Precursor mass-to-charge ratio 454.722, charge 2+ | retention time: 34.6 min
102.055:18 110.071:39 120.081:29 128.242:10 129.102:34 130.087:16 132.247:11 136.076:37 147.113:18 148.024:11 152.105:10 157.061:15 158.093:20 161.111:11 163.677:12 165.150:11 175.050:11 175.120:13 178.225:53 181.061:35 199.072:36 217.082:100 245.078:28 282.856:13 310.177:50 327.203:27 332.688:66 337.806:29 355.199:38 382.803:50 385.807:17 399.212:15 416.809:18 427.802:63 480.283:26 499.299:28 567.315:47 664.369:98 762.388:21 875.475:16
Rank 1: DEPSGLYK
Confidence: 0.99
Modifications: none | Chemical formula: C40H61N9O15 | Monoisotopic mass: 907.4287 Da | Protein: Plasmodium RESA N-terminal domain-containing protein (PBANKA_1229000, A0A509AMG6) | Residues: 653-660 | Organism: Plasmodium berghei | Precursor neutral mass: 907.429 Da | Residues the ladder does not order: D1-E2, G5-L6
Peak assignments: 147.113 = y1, 310.177 = y2, 480.283 = y4, 567.315 = y5, 664.369 = y6, 332.688 = y6²⁺, 245.078 = b2, 129.102 = y1-H2O, 130.087 = y1-NH3, 217.082 = a2, 355.199 = PSGL internal, 102.055 = immonium E, 136.076 = immonium Y

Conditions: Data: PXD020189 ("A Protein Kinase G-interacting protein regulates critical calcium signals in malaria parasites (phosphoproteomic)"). This one is from Plasmodium berghei ANKA. Proteins separated by SDS-PAGE, 180-220 kDa band excised, in-gel trypsin digestion, TiO2 then Fe-NTA phosphopeptide enrichment; nanoLC C18 90 min gradient, Orbitrap Fusion Lumos DDA with HCD. enzyme=trypsin. Spectra from Orbitrap Fusion Lumos.